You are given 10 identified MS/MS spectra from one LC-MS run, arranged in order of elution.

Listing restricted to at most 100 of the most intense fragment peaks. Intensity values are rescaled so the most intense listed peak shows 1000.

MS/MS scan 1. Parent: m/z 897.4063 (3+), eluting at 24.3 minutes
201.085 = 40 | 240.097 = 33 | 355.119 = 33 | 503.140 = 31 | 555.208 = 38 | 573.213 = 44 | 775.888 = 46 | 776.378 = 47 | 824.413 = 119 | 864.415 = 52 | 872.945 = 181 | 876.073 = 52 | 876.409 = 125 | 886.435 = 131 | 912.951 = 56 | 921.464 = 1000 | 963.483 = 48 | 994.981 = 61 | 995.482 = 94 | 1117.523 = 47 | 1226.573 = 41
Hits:
1) AEEQDEM(+15.99)PPPPARPNEPAAQSQER	highly likely
Peak labels: b2 at 201.085, b5-H2O at 555.208, b5 at 573.213, y14^2 at 775.888, y15^2 at 824.413, y16^2 at 872.945, prec-CH4SO^3 at 876.073, prec-CH4SO^3+i at 876.409, y8 at 886.435, y17-NH3^2 at 912.951, y17^2 at 921.464, y18^2 at 994.981, y18^2+i at 995.482, y11 at 1226.573

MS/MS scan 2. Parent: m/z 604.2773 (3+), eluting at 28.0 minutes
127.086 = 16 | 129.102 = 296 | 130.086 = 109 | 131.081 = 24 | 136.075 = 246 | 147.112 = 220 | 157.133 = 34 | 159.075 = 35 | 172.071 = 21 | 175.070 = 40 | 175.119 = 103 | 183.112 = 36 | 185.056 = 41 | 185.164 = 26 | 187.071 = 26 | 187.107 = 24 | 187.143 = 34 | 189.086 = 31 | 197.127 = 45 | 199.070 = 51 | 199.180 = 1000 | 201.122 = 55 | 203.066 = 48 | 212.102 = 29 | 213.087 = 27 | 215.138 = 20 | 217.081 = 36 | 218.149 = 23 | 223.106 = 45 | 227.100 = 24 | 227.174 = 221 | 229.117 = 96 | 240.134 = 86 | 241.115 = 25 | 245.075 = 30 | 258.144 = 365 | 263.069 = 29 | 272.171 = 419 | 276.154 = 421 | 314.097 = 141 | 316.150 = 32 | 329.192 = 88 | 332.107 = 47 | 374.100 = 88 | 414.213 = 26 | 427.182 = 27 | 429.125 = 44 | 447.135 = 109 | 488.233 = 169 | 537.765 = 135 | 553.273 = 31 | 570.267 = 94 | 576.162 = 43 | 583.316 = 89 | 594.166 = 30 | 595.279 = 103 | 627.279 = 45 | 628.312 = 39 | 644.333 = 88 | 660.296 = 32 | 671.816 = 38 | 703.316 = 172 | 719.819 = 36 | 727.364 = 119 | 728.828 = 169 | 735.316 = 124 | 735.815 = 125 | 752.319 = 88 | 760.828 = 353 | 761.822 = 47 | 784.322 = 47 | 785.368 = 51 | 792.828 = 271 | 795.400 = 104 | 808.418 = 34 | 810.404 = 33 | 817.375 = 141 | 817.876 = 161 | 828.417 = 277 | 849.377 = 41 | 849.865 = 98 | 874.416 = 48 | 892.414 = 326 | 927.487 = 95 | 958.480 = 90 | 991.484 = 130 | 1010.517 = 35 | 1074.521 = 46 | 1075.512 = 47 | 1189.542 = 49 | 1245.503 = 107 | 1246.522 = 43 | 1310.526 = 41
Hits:
1) ILDSEDM(+15.99)VTM(+15.99)RPDEK	almost certain
Peak labels: y1-H2O at 129.102, y1-NH3 at 130.086, y1 at 147.112, a2 at 199.180, b2 at 227.174, y2-H2O at 258.144, y2 at 276.154, internal-DSE-H2O at 314.097, internal-LDS at 316.150, internal-DSE at 332.107, internal-DSED at 447.135, y4 at 488.233, y10-CH4SO^2 at 595.279, y10^2 at 627.279, y5 at 644.333, y12-CH4SO^2 at 703.316, y12^2 at 735.316, y12^2+i at 735.815, y13-CH4SO^2 at 760.828, y13-NH3^2 at 784.322, y13^2 at 792.828, y14-CH4SO^2 at 817.375, y14-CH4SO^2+i at 817.876, y7-CH4SO at 828.417, y14^2 at 849.377, y7 at 892.414, y8-CH4SO at 927.487, y8 at 991.484, y9-CH4SO at 1074.521, y10-CH4SO at 1189.542

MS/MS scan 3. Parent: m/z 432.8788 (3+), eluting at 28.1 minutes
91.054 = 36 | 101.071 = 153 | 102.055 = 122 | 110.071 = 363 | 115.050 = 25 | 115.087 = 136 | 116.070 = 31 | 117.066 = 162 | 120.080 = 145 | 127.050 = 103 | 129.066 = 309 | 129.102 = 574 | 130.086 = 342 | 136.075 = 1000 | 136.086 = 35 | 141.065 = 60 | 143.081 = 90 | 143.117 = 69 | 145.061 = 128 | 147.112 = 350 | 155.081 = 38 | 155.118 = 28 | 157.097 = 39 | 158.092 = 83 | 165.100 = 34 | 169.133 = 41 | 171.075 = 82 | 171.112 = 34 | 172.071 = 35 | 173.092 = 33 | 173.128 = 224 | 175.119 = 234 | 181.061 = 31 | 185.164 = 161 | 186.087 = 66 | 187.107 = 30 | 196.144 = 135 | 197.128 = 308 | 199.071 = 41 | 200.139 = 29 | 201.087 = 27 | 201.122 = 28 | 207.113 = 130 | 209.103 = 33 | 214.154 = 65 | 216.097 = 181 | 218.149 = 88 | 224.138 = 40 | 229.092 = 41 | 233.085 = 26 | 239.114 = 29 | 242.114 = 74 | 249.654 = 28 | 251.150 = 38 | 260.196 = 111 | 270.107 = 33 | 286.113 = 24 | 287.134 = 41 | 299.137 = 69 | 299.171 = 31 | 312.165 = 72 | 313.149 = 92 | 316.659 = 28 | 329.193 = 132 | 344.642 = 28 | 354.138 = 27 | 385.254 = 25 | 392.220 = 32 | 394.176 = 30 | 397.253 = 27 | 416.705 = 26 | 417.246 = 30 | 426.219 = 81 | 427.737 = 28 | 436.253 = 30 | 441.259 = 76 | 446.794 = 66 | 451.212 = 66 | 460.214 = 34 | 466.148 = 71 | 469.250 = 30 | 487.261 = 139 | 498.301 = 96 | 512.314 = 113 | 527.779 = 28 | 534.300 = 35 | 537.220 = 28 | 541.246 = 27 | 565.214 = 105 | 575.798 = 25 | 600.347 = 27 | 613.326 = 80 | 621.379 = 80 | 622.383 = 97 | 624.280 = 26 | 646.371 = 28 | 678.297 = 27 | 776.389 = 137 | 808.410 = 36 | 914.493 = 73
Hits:
1) TNAAYYDTHLK	almost certain
Peak labels: immonium H at 110.071, y1-H2O at 129.102, y1-NH3 at 130.086, immonium Y at 136.075, y1 at 147.112, b2-NH3 at 199.071, b2 at 216.097, y4^2 at 249.654, y2 at 260.196, b3-NH3 at 270.107, b3 at 287.134, internal-DTH at 354.138, y3 at 397.253, y4 at 498.301, y5 at 613.326, y6 at 776.389

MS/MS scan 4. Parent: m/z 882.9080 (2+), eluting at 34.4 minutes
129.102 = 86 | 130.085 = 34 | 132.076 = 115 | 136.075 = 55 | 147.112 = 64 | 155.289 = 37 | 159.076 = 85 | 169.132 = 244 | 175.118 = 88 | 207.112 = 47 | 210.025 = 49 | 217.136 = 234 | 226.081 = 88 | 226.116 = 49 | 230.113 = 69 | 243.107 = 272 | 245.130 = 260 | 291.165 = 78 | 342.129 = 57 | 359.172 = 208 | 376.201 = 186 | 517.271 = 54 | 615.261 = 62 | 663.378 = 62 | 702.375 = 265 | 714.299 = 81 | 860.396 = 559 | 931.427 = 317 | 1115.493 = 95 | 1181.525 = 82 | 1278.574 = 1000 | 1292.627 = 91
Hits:
1) LMNQPSYAPDETEAAK	highly likely
Peak labels: y1-H2O at 129.102, y1-NH3 at 130.085, immonium Y at 136.075, y1 at 147.112, a2 at 217.136, internal-QP at 226.116, internal-NQ at 243.107, b2 at 245.130, internal-PDE at 342.129, b3 at 359.172, y8 at 860.396, y9 at 931.427, y11 at 1181.525, y12 at 1278.574

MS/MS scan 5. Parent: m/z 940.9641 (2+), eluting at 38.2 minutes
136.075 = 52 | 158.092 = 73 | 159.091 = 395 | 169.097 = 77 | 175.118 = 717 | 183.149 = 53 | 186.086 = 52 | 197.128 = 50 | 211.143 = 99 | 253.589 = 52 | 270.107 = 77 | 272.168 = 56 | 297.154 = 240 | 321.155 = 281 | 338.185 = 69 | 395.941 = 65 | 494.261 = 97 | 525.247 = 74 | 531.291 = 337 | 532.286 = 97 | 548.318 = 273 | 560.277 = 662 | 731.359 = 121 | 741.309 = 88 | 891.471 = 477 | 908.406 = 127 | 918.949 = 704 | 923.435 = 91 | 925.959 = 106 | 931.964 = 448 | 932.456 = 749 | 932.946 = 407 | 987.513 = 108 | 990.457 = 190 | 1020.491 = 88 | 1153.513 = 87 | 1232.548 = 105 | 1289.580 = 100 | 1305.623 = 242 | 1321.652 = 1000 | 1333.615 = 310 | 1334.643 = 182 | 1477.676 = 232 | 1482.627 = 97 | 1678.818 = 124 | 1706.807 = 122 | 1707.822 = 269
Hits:
1) AGSSTRPGFEGGQTPLYR	highly likely
Peak labels: immonium Y at 136.075, y1-NH3 at 158.092, y1 at 175.118, internal-PL-CO at 183.149, internal-GQ at 186.086, internal-PL at 211.143, y2-NH3 at 321.155, y2 at 338.185, y4-NH3 at 531.291, a6 at 532.286, y4 at 548.318, b6 at 560.277, y8 at 891.471, prec-H2O^2 at 931.964, prec-NH3^2 at 932.456, b10 at 990.457, y9 at 1020.491, b13 at 1232.548, a14 at 1305.623, y12 at 1321.652, b14 at 1333.615, a17 at 1678.818, b17 at 1706.807

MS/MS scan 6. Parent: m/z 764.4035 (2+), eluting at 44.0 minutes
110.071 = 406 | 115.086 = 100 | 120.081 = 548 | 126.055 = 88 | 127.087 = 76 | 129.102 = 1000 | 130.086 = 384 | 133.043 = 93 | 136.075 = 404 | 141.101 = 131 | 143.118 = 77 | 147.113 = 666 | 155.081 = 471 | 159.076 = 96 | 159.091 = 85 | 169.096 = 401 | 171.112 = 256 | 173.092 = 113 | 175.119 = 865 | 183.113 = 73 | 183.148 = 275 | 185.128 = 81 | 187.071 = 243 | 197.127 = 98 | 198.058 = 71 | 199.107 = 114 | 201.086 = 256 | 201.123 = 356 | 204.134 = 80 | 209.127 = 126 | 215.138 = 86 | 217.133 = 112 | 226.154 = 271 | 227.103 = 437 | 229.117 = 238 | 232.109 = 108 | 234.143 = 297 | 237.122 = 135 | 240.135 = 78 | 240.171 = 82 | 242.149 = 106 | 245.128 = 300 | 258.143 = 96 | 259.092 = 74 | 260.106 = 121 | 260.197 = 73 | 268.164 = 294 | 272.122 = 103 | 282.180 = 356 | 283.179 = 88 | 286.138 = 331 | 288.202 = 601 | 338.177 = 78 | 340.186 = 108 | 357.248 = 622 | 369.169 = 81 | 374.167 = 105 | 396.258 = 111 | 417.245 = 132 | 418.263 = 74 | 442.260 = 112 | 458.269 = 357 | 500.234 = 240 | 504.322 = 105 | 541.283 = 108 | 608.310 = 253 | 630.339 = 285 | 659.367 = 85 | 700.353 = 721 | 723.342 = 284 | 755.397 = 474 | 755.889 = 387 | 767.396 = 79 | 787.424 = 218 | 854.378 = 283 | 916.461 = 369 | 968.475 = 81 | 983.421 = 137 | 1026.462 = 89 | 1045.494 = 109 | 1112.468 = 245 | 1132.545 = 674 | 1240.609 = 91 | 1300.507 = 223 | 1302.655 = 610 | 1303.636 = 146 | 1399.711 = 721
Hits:
1) KPGLSEEQIEEIR	almost certain
Peak labels: y1 at 175.119, b2-NH3 at 209.127, b2 at 226.154, internal-GLS-H2O at 240.135, internal-GLS at 258.143, internal-PGL at 268.164, b3 at 283.179, y2 at 288.202, b4 at 396.258, y3 at 417.245, internal-EEQI at 500.234, y5 at 659.367, y12^2 at 700.353, prec-H2O^2 at 755.397, prec-NH3^2 at 755.889, y6 at 787.424, y7 at 916.461, y9 at 1132.545, b11 at 1240.609, y11 at 1302.655, y12 at 1399.711

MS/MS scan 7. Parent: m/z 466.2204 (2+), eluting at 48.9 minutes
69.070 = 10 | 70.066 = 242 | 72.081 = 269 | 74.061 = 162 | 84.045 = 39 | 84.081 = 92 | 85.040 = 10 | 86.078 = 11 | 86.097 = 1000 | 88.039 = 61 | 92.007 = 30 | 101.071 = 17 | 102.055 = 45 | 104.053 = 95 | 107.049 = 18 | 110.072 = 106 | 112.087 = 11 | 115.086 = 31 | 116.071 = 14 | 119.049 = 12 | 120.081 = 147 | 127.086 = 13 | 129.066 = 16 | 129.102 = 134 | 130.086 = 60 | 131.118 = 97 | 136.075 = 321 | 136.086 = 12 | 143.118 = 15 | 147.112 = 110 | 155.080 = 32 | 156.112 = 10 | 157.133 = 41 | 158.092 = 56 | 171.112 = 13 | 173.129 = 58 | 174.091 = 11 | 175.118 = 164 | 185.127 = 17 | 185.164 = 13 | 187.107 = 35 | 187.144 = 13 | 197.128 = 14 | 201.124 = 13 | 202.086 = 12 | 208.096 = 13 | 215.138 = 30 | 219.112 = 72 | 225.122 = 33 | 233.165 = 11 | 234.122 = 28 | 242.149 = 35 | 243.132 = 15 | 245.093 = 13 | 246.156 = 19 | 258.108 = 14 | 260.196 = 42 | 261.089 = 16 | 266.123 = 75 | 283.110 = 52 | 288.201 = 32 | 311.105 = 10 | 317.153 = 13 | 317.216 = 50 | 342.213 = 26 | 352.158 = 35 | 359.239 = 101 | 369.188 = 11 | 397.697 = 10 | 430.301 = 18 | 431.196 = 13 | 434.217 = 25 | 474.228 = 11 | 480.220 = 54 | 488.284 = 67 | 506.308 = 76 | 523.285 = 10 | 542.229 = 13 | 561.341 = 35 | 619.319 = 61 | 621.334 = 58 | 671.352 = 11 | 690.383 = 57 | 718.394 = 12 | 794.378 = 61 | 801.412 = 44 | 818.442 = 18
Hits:
1) M(+15.99)YDFLAR	almost certain
Peak labels: immonium L/I at 86.097, immonium D at 88.039, immonium M at 104.053, immonium R-NH3 at 112.087, immonium F at 120.081, immonium Y at 136.075, internal-LA-CO at 157.133, y1-NH3 at 158.092, y1 at 175.118, internal-LA at 185.127, y2 at 246.156, a2 at 283.110, b2 at 311.105, y3-NH3 at 342.213, y3 at 359.239, prec-CH4SO^2 at 434.217, y4 at 506.308, y5 at 621.334

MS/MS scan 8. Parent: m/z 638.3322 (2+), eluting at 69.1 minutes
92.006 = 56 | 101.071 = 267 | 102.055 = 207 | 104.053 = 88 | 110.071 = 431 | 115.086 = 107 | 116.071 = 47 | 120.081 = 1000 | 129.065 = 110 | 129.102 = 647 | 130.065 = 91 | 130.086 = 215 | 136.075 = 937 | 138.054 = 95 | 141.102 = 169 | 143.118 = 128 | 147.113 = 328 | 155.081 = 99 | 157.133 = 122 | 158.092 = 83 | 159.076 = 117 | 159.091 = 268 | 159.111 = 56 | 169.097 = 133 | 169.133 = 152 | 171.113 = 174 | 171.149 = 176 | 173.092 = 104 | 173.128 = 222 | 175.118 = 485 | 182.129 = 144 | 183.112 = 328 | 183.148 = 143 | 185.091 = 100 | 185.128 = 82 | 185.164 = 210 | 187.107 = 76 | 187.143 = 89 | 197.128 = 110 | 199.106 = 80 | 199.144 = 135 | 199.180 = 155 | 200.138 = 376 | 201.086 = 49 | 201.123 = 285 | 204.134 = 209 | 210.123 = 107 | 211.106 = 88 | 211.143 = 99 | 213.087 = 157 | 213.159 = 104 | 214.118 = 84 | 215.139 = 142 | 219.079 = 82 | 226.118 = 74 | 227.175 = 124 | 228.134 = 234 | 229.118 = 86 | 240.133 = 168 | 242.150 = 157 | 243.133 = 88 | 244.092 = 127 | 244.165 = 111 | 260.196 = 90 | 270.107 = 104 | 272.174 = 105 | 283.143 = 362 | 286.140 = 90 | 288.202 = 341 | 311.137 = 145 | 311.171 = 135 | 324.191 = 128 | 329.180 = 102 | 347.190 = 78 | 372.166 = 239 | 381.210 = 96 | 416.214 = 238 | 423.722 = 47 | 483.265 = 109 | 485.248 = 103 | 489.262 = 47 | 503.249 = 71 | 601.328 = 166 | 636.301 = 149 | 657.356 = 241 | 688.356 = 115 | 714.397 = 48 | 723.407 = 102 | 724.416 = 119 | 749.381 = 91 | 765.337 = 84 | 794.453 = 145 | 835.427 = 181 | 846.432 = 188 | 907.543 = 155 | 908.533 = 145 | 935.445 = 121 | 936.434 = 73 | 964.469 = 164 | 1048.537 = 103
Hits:
1) QVLGLDFSPDGK	almost certain
Peak labels: a1 at 101.071, immonium F at 120.081, y1-H2O at 129.102, y1-NH3 at 130.086, y1 at 147.113, y2-NH3 at 187.107, a2 at 200.138, y2 at 204.134, b2-H2O at 210.123, b2-NH3 at 211.106, b2 at 228.134, internal-PDG at 270.107, internal-GLD at 286.140, b3-NH3 at 324.191, b4-NH3 at 381.210, y4 at 416.214, y5 at 503.249, y7 at 765.337, y9 at 935.445, y10 at 1048.537

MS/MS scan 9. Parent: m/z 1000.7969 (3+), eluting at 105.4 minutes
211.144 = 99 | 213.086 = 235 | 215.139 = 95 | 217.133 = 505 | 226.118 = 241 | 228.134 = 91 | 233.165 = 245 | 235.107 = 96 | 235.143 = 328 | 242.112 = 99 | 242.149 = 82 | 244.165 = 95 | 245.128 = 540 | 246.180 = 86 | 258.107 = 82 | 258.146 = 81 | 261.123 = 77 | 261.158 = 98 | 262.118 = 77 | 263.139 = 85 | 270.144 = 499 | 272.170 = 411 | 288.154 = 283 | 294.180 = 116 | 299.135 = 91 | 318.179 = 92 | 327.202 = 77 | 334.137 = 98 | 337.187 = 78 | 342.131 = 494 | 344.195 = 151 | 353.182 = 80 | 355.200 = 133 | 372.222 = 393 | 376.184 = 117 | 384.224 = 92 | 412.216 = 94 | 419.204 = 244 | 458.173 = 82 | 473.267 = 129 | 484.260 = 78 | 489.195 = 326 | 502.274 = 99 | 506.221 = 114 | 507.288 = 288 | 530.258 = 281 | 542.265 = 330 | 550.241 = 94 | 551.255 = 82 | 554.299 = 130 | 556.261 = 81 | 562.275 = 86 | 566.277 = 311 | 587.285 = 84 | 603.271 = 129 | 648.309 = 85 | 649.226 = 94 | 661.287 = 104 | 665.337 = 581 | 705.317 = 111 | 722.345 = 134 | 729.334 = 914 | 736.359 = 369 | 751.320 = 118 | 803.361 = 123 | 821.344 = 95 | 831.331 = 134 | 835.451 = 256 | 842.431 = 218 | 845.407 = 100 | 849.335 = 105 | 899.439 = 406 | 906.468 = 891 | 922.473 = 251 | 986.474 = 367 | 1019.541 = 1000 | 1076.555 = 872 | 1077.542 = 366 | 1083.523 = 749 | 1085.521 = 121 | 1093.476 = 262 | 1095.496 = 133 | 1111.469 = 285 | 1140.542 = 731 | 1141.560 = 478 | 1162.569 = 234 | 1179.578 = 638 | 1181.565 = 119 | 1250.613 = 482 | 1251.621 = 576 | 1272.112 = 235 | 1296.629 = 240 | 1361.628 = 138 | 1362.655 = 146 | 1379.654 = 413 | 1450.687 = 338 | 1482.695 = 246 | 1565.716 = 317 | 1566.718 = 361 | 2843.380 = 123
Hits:
1) YVPDEFC(+57.02)SLPFVADGYGPSGIYFM(+15.99)PR	highly likely
Peak labels: a2 at 235.143, internal-GPS at 242.112, b2-H2O at 245.128, internal-SGI at 258.146, b2 at 263.139, y2 at 272.170, internal-GPSG at 299.135, internal-FVA at 318.179, internal-PFV at 344.195, y3 at 419.204, internal-YFM(+15.99) at 458.173, internal-PDEF at 489.195, y4-CH4SO at 502.274, internal-PFVAD at 530.258, y9^2 at 542.265, y4 at 566.277, internal-PDEFC(+57.02) at 649.226, y5-CH4SO at 665.337, y5 at 729.334, b6 at 751.320, y7 at 899.439, y8-CH4SO at 922.473, y8 at 986.474, y9 at 1083.523, b9 at 1111.469, y10 at 1140.542, y12-CH4SO at 1296.629, y14-CH4SO at 1482.695

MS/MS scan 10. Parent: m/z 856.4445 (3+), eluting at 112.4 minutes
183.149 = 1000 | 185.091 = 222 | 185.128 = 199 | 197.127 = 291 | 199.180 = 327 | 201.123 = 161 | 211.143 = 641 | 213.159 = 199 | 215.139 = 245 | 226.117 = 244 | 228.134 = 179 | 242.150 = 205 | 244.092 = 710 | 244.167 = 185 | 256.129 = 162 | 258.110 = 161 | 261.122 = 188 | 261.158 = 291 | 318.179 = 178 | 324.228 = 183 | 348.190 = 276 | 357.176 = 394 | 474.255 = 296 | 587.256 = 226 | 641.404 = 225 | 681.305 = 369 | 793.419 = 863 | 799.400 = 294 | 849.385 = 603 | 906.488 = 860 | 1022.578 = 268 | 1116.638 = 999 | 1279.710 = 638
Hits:
1) NELVM(+15.99)PVGM(+15.99)WVYPILGFIQSNK	highly likely
Peak labels: internal-PI-CO at 183.149, internal-PV at 197.127, internal-PI at 211.143, internal-LV at 213.159, internal-IQ at 242.150, b2 at 244.092, internal-YP at 261.122, y2 at 261.158, internal-LGF at 318.179, internal-PIL at 324.228, y3 at 348.190, b3 at 357.176, internal-PILGFI at 641.404, y7 at 793.419, b7 at 799.400, y10 at 1116.638, y11 at 1279.710

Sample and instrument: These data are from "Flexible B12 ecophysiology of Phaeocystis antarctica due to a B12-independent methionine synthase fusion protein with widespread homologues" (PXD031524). In terms of species, the sample is from Phaeocystis antarctica. Tryptic digests of culture proteins; trap and C18 reverse-phase nano-LC (140 min gradient) on a Q Exactive Orbitrap, data-dependent top-10 MS2, label-free. Digest: trypsin. Which instrument? Q Exactive.